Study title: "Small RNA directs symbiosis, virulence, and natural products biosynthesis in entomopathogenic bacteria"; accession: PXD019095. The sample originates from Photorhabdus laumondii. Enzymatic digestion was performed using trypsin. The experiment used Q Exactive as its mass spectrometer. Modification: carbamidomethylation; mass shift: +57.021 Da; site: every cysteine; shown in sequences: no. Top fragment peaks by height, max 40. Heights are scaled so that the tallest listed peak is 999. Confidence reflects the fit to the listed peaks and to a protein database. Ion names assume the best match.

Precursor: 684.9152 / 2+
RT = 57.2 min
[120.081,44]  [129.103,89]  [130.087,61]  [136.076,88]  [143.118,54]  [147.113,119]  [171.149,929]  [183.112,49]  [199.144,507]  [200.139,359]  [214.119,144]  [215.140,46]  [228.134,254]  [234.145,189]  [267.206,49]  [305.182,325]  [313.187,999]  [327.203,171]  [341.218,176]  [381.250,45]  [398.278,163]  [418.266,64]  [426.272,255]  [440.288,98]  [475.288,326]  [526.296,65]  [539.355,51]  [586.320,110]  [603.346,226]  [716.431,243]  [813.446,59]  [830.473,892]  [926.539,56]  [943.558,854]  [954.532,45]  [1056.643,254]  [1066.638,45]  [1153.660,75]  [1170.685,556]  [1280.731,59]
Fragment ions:
  147.113 y1 +K
  234.145 y2 +S
  305.182 y3 +A
  418.266 y4 +I
  475.288 y5 +G
  603.346 y6 +Q
  716.431 y7 +L
  830.473 y8 +N
  943.558 y9 +L
  1056.643 y10 +L
  1170.685 y11 +N
  199.144 b2 +VV
  313.187 b3 +N
  426.272 b4 +L
  539.355 b5 +L
  129.103 y1-18
  130.087 y1-17
  586.320 y6-17
  813.446 y8-17
  926.539 y9-17
  1153.660 y11-17
  171.149 a2
  398.278 a4
  200.139 int(NL-28)
  214.119 int(VN)
  228.134 int(NL)
  327.203 int(VNL)
  341.218 int(NLL)
  440.288 int(VNLL)
Call: VVNLLNLQGIASK
Confidence: secure
Mods: none
Chemical formula: C61H109N17O18
Theoretical neutral mass: 1367.8136 Da
Measured neutral mass: 1367.816 Da
Residues the ladder does not order: none